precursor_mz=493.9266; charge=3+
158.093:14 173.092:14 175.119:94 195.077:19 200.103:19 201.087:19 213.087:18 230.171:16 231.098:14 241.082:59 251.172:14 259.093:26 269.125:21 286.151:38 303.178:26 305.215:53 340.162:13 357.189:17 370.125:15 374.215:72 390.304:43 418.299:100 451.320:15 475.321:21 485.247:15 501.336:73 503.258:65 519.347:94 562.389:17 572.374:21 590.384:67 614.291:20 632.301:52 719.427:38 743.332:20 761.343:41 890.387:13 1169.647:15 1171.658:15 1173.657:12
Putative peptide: [+304.2071]-LTAEEEEAQR, secure
Mods: a TMTpro tag on the N-terminus | Chemical formula: C55[13C]7H103N15[15N]2O24 | Calculated monoisotopic mass: 1478.7537 Da | Intensity explained: 86% | Cleavages seen: 9 of 9 | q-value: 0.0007 | Protein match: Sodium/calcium exchanger 2 (Slc8a2, P48768) | Residues: 635-644 | Species: Rattus norvegicus | Neutral mass: 1478.758 Da
Identified fragments:
- y1-NH3, 158.093
- int. TA, 173.092
- y1, 175.119
- int. AQ, 200.103
- int. AE, 201.087
- int. EE-CO, 231.098
- int. EE-H2O, 241.082
- int. EE, 259.093
- y2-NH3, 286.151
- y2, 303.178
- intact tag, 305.215
- y3-NH3, 357.189
- y3, 374.215
- a1, 390.304
- b1, 418.299
- y4-H2O, 485.247
- b2-H2O, 501.336
- y4, 503.258
- b2, 519.347
- a3, 562.389
- b3-H2O, 572.374
- b3, 590.384
- y5-H2O, 614.291
- y5, 632.301
- b4, 719.427
- y6-H2O, 743.332
- y6, 761.343
- y7, 890.387

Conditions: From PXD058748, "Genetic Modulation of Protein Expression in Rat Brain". The sample under study is from Rattus norvegicus. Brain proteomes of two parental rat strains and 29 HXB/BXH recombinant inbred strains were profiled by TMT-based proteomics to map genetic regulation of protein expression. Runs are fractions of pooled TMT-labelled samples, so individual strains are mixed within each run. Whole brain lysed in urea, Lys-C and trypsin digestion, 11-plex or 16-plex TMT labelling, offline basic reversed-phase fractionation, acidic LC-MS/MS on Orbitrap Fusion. Conditions of this sample: material: whole brain. Proteolysis: trypsin. Setup: Orbitrap Fusion, HCD.